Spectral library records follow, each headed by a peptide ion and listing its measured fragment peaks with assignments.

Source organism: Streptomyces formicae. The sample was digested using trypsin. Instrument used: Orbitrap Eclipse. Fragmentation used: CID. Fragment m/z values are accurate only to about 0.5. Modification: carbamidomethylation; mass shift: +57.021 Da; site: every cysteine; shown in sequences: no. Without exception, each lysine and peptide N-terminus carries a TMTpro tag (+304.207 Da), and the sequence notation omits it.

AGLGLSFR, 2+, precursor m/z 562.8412
> 175.02 [0.06] y1
> 272.12 [0.07]
> 305.23 [0.10] y2-NH3
> 376.26 [0.20] b1
> 392.21 [0.09] y3-NH3
> 393.20 [0.06]
> 402.25 [0.04]
> 433.28 [0.05] b2
> 451.24 [0.10]
> 452.58 [0.04]
> 461.22 [0.04]
> 484.15 [0.06]
> 489.69 [0.04]
> 504.80 [0.05]
> 506.35 [0.05]
> 513.84 [0.12]
> 521.66 [0.06]
> 522.15 [0.08]
> 527.36 [0.07]
> 536.32 [0.27]
> 536.81 [0.12]
> 541.64 [0.10]
> 542.01 [0.09]
> 545.04 [0.08]
> 545.91 [0.07]
> 546.35 [0.11] b3
> 550.40 [0.06]
> 550.83 [0.13]
> 551.76 [0.06]
> 553.93 [0.71] p-H2O^2+
> 556.30 [0.13]
> 556.88 [0.05]
> 579.35 [0.06] y5
> 603.42 [0.11] b4
> 692.31 [0.05] y6
> 697.03 [0.05]
> 707.80 [0.07]
> 708.26 [0.06]
> 716.46 [0.22] b5
> 725.42 [0.05]
> 749.41 [0.26] y7
> 756.34 [0.06]
> 756.73 [0.06]
> 765.82 [0.07]
> 785.44 [0.06] b6-H2O
> 803.44 [0.23] b6
> 820.32 [0.05]
> 892.42 [0.05]
> 893.39 [0.05]
> 895.47 [0.14]
> 932.49 [0.12] b7-H2O
> 950.54 [0.12] b7
> 951.50 [0.04] b7 isotope
> 961.45 [0.04]
> 963.50 [0.27]
> 964.53 [1.00]
> 965.53 [0.20]
> 966.50 [0.25]
> 967.56 [0.46]
> 968.52 [0.59]
> 969.57 [0.66]
> 970.46 [0.29]
> 993.33 [0.04]
> 994.54 [0.04]
Chance of being right: 0.99

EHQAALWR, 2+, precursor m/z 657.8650
> 344.13 [0.05] y2-NH3
> 385.65 [0.07]
> 420.23 [0.09]
> 421.23 [0.22] b5^2+
> 434.31 [0.22] b1
> 451.36 [0.11]
> 477.71 [0.11]
> 513.67 [0.08]
> 542.91 [0.09]
> 555.27 [0.05]
> 556.77 [0.05]
> 566.37 [0.04]
> 570.79 [0.10]
> 571.36 [0.07] b2
> 583.27 [0.09]
> 587.28 [0.11]
> 605.67 [0.13]
> 615.43 [0.08]
> 616.20 [0.11] y5
> 622.90 [0.18]
> 630.77 [0.06]
> 631.28 [0.10]
> 631.81 [0.12]
> 636.54 [0.32]
> 637.04 [0.59]
> 637.62 [0.06]
> 639.78 [0.15]
> 640.38 [0.07]
> 645.41 [0.27]
> 646.01 [0.05]
> 646.42 [0.06]
> 648.89 [0.45] p-H2O^2+
> 649.39 [0.15]
> 670.36 [0.17]
> 675.73 [0.06]
> 699.40 [0.10] b3
> 704.40 [0.05]
> 732.41 [0.08]
> 744.44 [0.06] y6
> 761.83 [0.04]
> 841.44 [0.09] b5
> 881.46 [0.33] y7
> 882.41 [0.09] y7 isotope
> 889.42 [0.07]
> 895.46 [0.06]
> 908.37 [0.08]
> 908.89 [0.06]
> 909.42 [0.05]
> 947.46 [0.05]
> 954.58 [0.23] b6
> 1010.50 [0.06]
> 1083.56 [0.05]
> 1085.61 [0.17]
> 1140.58 [0.11] b7
> 1141.46 [0.04] b7 isotope
> 1142.52 [0.07]
> 1153.53 [0.08]
> 1154.60 [0.52]
> 1155.54 [0.20]
> 1156.50 [0.27]
> 1157.56 [0.56]
> 1158.56 [0.22]
> 1159.55 [1.00]
> 1160.57 [0.50]
Chance of being right: 0.99

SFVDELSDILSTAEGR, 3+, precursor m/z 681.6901
> 232.16 [0.10] y2
> 361.18 [0.19] y3
> 432.19 [0.30] y4
> 441.64 [0.07]
> 451.27 [0.19]
> 452.32 [0.07]
> 498.22 [0.48] b6^2+
> 498.76 [0.12]
> 532.75 [0.10]
> 533.27 [0.26] y5
> 541.78 [0.18] b7^2+
> 542.33 [0.07]
> 570.76 [0.06]
> 579.30 [0.07]
> 584.23 [0.25]
> 590.32 [0.09] b8-H2O^2+
> 590.83 [0.06]
> 599.38 [0.31] b8^2+
> 602.24 [0.10] y6-H2O
> 608.36 [0.20]
> 620.33 [0.87] y6
> 621.29 [0.33] y6 isotope
> 632.75 [0.08]
> 637.20 [0.08]
> 638.27 [0.10] b3
> 641.81 [0.11]
> 646.75 [0.12]
> 655.06 [0.09]
> 655.77 [1.00] b9^2+
> 656.32 [0.24]
> 659.75 [0.07]
> 663.33 [0.21]
> 663.77 [0.18]
> 664.26 [0.13]
> 669.61 [0.33]
> 670.04 [0.26]
> 672.36 [0.12]
> 672.82 [0.24]
> 711.89 [0.07]
> 712.38 [0.67] b10^2+
> 712.93 [0.27]
> 733.36 [0.44] y7
> 734.37 [0.08] y7 isotope
> 746.85 [0.08] b11-H2O^2+
> 747.30 [0.06]
> 755.84 [0.34] b11^2+
> 756.45 [0.12]
> 786.30 [0.05]
> 796.37 [0.08]
> 797.39 [0.36] b12-H2O^2+
> 797.90 [0.17]
> 832.89 [0.44] b13-H2O^2+
> 833.53 [0.23]
> 841.95 [0.11] b13^2+
> 846.44 [0.05] y8
> 863.08 [0.05]
> 878.49 [0.05]
> 882.43 [0.11] b5
> 906.36 [0.15] b14^2+
> 906.85 [0.11]
> 961.45 [0.07] y9
> 995.38 [0.06] b6
> 1197.51 [0.19] b8
> 1198.55 [0.06] b8 isotope
Chance of being right: 0.99